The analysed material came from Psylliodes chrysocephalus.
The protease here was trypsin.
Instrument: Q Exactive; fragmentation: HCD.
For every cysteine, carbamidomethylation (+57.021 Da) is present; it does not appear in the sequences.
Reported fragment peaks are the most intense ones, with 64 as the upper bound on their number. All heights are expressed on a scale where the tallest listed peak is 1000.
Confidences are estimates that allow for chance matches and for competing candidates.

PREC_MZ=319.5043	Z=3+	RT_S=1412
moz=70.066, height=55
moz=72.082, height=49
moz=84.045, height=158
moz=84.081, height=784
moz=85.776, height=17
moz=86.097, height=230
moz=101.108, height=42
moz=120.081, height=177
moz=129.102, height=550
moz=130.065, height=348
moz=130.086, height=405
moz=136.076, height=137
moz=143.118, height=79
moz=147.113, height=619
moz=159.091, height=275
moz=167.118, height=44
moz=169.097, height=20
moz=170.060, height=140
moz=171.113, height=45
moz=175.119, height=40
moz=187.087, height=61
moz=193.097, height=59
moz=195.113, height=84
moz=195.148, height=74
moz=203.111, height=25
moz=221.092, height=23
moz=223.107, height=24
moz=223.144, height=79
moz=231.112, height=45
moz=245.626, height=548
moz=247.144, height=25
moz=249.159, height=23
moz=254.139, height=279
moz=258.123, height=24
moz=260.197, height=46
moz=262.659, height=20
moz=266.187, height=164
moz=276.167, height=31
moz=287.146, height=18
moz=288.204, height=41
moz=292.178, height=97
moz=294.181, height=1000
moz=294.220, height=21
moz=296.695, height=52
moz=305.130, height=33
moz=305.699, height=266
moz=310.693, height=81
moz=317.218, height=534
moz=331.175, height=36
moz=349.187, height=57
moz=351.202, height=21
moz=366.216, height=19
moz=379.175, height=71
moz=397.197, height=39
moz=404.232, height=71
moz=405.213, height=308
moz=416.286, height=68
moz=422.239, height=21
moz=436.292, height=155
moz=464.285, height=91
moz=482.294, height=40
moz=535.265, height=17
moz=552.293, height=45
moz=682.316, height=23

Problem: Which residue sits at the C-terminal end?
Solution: Lysine, i.e. K.

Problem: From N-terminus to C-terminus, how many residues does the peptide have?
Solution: Residue count: 7.

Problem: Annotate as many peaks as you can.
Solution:
84.045	immonium Q-NH3
84.081	immonium K-NH3
101.108	a1
120.081	immonium F
129.102	y1-H2O
130.086	y1-NH3
136.076	immonium Y
147.113	y1
159.091	immonium W
169.097	b2-NH3
203.111	y3-NH3^2
294.181	y2
331.175	b3-H2O
349.187	b3
404.232	y3-H2O
405.213	y3-NH3
422.239	y3
535.265	b4

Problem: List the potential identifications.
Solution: KGYWQFK
Conf.: 99%